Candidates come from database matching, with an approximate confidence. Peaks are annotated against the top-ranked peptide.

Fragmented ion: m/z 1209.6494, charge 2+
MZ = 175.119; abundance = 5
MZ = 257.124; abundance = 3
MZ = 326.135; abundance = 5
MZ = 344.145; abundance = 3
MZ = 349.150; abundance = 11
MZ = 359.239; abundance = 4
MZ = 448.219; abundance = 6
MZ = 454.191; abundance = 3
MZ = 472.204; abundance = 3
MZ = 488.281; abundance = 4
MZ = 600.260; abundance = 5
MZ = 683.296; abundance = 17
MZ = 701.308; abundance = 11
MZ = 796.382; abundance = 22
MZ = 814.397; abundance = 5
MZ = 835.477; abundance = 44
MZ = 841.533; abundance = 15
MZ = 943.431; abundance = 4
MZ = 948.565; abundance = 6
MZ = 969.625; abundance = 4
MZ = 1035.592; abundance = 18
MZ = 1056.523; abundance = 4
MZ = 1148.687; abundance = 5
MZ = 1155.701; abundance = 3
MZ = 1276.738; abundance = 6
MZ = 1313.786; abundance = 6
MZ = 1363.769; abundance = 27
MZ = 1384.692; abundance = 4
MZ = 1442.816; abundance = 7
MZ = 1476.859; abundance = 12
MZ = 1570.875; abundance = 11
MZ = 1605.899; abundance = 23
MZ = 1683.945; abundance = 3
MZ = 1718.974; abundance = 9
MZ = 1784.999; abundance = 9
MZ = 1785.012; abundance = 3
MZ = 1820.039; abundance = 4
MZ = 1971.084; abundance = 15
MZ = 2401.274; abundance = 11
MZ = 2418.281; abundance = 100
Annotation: 175.119 is y1, 349.150 is b3, 448.219 is b4, 841.533 is y7, 969.625 is y8, 1035.592 is y17++, 1155.701 is y9, 1313.786 is y11, 1442.816 is y12, 1570.875 is y13, 1683.945 is y14, 1785.012 is y15, 1971.084 is y16
First choice: NAYVWTLQEGTWKPMLVILR
Estimated confidence: high
Elemental formula: C114H176N28O28S
Error: -3.6 ppm
Cleavages seen: 11 of 19
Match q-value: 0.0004
Source protein: Actin-related protein 2/3 complex subunit (NEMVEDRAFT_v1g236117, A7SZA7)
Residues: 78-97
Taxon: Nematostella vectensis
Order not fixed by the main ion series: N1-Y3, G10-T11, P14-L19

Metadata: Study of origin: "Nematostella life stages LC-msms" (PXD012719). Sample species: Nematostella vectensis. The proteins were cleaved with trypsin. The measurements were made on Q Exactive. Fragments with a clear isotope pattern were recalculated as singly charged ions.